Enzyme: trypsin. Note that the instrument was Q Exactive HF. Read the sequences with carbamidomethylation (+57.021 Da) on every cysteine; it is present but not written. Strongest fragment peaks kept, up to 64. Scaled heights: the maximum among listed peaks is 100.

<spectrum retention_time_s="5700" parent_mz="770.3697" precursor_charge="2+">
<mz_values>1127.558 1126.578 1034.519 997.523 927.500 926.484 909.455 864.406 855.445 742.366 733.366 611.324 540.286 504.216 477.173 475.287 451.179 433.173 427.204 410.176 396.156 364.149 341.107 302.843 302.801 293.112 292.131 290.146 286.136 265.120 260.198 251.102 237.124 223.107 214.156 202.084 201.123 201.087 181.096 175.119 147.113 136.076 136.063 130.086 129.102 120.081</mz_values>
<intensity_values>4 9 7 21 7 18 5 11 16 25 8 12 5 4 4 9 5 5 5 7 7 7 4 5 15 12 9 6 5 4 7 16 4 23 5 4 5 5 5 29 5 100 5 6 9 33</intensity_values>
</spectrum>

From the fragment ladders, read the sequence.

The precursor appears at m/z 770.3697 with charge 2+; its neutral mass is 1538.725 Da.

y ladder from the C-terminus, baseline water + proton = 19.018:
y1 175.119: +156.101 = R
y2 290.146: +115.027 = D
y3 427.204: +137.058 = H
y4 540.286: +113.082 = L/I
y5 611.324: +71.038 = A
y6 742.366: +131.042 = M
y7 855.445: +113.079 = L/I
y8 926.484: +71.039 = A
y9 997.523: +71.039 = A
y10 1126.578: +129.055 = E
Between the last y ion and the whole peptide (MH+): 413.15 = residues not identified by this step

So far the sequence reads {413.15}EAALMALHDR, with masses in place of the unread parts. Leu and Ile weigh the same, so both are written L.

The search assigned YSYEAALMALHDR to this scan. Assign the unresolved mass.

The gap of 413.15 is YSY, calculated 413.159.
Peptide mass: 1538.719 Da (calculated).

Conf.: 0.99
Ions assigned: 175.119 = y1; 290.146 = y2; 427.204 = y3; 540.286 = y4; 611.324 = y5; 742.366 = y6; 855.445 = y7; 926.484 = y8; 997.523 = y9; 1126.578 = y10; 251.102 = b2; 410.176 = y3-NH3; 909.455 = y8-NH3; 396.156 = b3-H2O; 223.107 = a2; 201.087 = internal EA; 265.120 = internal YE-CO; 293.112 = internal YE; 364.149 = internal YEA; 451.179 = internal SYEA; 136.076 = imm(Y)